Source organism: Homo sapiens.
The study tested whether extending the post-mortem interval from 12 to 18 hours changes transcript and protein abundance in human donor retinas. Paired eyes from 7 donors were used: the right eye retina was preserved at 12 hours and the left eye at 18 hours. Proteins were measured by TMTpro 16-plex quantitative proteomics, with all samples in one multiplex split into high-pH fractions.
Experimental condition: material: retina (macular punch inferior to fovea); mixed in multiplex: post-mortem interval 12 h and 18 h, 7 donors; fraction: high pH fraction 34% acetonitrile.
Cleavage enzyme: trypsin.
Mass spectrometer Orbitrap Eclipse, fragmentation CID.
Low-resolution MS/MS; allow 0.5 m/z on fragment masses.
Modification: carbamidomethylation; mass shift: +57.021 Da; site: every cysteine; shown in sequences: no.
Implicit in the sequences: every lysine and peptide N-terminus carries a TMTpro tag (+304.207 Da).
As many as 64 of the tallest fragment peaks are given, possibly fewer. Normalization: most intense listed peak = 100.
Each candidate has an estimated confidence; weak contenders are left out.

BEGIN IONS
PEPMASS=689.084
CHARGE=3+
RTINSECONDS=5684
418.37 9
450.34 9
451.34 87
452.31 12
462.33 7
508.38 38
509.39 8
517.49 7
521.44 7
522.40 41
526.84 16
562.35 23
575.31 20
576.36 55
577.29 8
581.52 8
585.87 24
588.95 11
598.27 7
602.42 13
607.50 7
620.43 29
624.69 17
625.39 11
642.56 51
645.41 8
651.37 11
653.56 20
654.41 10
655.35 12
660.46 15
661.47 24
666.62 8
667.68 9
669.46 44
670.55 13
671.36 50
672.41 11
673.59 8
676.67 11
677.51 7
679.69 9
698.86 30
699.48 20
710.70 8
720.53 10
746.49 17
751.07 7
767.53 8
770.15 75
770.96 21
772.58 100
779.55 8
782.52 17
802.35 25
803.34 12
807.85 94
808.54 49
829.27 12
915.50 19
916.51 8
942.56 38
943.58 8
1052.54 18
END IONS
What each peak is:
451.34 y1
522.40 y2
669.46 y3
782.52 y4
660.46 y9 2+
746.49 b5
942.56 b7
585.87 b9 2+
642.56 b10 2+
698.86 b11 2+
772.58 b12 2+
807.85 b13 2+
562.35 b3 or y7 2+
452.31 y1 isotope
670.55 y3 isotope
943.58 b7 isotope
Peptide: EAGLAPVPMIIFAK
Confidence in the match: 0.99
Mods: only the fixed ones; Chemical formula: C85[13C]14H163N17[15N]4O23S; Cleavages seen: 7 of 13; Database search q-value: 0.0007; From protein: Uroporphyrinogen decarboxylase (UROD, P06132); Location: 250-263; Species: Homo sapiens; Neutral mass: 2064.230 Da; Residues the ladder does not order: E1-A5, P6-V7, P8-M9